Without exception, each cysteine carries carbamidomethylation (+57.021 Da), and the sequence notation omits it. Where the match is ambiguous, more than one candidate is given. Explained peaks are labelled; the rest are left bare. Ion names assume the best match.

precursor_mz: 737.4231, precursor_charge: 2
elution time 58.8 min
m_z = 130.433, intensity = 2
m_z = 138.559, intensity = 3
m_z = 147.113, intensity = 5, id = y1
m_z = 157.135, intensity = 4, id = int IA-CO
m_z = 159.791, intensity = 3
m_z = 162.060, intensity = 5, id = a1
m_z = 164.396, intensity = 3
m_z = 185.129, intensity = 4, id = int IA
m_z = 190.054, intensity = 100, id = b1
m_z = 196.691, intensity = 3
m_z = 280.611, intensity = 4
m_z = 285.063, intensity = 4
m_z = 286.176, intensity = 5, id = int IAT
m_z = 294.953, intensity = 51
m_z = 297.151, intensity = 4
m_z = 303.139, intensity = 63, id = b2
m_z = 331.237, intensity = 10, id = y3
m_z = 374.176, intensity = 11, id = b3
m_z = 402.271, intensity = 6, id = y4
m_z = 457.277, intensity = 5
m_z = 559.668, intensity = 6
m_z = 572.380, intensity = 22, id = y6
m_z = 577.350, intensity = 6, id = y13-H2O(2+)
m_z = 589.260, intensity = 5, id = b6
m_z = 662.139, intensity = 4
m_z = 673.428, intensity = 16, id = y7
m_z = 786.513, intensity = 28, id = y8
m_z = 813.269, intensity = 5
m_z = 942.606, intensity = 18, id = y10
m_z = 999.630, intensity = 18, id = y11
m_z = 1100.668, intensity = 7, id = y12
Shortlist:
* [Acetyl]-M[Oxidation]IATGGVITGLAALK, very strong, 99%
Calculated monoisotopic mass: 1472.8273 Da; Precursor error: +3.0 ppm; Protein: Transmembrane protein 200A (TMEM200A, Q86VY9); Location: 1-15; Order taken from the database: G10-L11, A13-L14

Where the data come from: Origin (species): Homo sapiens. The proteins had been digested by trypsin. Fragmentation = HCD.